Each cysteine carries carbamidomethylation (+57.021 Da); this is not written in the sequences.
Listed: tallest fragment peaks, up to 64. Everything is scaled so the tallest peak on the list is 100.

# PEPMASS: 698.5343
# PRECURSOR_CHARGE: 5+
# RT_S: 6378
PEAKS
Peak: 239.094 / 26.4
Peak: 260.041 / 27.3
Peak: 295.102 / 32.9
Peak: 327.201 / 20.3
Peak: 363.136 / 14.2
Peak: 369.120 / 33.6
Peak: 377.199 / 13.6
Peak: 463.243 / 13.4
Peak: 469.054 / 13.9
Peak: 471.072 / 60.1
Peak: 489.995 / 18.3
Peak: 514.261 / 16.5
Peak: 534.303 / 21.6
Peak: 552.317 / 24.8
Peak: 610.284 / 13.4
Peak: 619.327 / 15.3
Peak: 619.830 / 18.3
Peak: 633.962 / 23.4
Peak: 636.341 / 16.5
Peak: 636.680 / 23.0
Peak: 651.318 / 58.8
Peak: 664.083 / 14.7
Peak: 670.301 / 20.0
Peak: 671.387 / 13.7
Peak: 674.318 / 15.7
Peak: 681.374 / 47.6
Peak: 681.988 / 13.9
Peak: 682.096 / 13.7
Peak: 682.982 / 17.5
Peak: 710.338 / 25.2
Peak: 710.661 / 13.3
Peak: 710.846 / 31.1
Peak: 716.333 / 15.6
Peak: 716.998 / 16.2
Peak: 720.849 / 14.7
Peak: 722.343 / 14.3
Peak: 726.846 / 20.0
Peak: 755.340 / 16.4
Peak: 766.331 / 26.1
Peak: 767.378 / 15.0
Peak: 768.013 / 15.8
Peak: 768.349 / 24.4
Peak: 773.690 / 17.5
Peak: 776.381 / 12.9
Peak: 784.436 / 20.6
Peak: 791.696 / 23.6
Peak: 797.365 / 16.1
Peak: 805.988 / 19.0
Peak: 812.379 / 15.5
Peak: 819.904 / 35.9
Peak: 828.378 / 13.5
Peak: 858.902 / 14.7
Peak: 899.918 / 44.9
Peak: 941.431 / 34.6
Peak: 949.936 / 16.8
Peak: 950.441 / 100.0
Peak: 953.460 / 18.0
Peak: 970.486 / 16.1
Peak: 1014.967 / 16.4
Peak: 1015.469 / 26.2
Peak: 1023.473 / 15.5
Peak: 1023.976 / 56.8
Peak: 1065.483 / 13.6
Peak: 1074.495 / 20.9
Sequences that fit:
1) LNVQKSNWEAGNTFTCSVLHEGLHN(deam)HHTEK (0.50)
2) something unlisted (0.50)
Assignments:
- y3 +TEK, 377.20
- y4 +H, 514.26
- y5 +H, 651.32
- y11^2+, 670.30
- y12^2+ +L, 726.85
- y13^2+ +V, 776.38
- y14^2+ +S, 819.90
- y15^2+ +C, 899.92
- y16^2+ +T, 950.44
- y16^3+, 633.96
- y17^2+ +F, 1023.98
- y17^3+, 682.98
- y18^2+ +T, 1074.50
- y20^3+ +GN, 773.69
- y21^3+ +A, 797.37
- b3 +LNV, 327.20
- b7, 784.44
- y13-H2O^2+, 767.38
- y16-H2O^2+, 941.43
- y17-H2O^2+, 1014.97
- y17-NH3^2+, 1015.47
- y18-H2O^2+, 1065.48

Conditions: The study covers Homo sapiens and Mus musculus. Proteins were subjected to digestion with trypsin. Recorded on Q Exactive.